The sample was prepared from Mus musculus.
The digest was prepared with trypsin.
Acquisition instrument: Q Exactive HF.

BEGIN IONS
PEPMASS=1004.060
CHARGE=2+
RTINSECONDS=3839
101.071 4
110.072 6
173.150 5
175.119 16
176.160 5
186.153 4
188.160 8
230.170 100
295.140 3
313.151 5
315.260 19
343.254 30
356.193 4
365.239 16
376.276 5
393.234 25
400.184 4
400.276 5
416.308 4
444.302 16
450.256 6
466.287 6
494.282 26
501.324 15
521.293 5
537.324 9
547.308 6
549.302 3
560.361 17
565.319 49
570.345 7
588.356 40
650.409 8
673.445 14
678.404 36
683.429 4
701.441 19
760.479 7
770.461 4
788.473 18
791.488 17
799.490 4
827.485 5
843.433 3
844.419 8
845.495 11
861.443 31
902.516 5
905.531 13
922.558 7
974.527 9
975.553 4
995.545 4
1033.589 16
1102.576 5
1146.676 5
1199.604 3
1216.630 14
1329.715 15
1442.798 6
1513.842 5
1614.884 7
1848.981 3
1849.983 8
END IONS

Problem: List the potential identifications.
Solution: (tmt)-YTAILNQIPSQSSSIR (prob. 99%)

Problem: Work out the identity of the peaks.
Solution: intact tag at 230.170, b3+ at 565.319, b4+ at 678.404, y8+ at 861.443, b2+ at 494.282, b1+ at 393.234, b5+ at 791.488, a1+ at 365.239, y1+ at 175.119, b7+ at 1033.589, y12+ at 1329.715, y11+ at 1216.630, b6+ at 905.531, a3+ at 537.324, y9+ at 974.527, y8-NH3+ at 844.419, a4+ at 650.409, y15+ at 1614.884, a2+ at 466.287, b3-H2O+ at 547.308, y13+ at 1442.798, y14+ at 1513.842, internal PSQ at 313.151, b8+ at 1146.676, immonium Q at 101.071, internal LNQ at 356.193, internal PSQS at 400.184, parent-NH3++ at 995.545, y8-H2O+ at 843.433, y5+ at 549.302, internal PSQ-H2O at 295.140, y11-NH3+ at 1199.604

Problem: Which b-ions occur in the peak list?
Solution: b1, b2, b3, b4, b5, b6, b7 and b8.

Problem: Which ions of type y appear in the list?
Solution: y1, y5, y8, y9, y11, y12, y13, y14 and y15.

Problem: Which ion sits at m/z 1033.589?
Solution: It is b7+ at m/z 1033.589: the first 7 residues (YTAILNQ), charge 1+.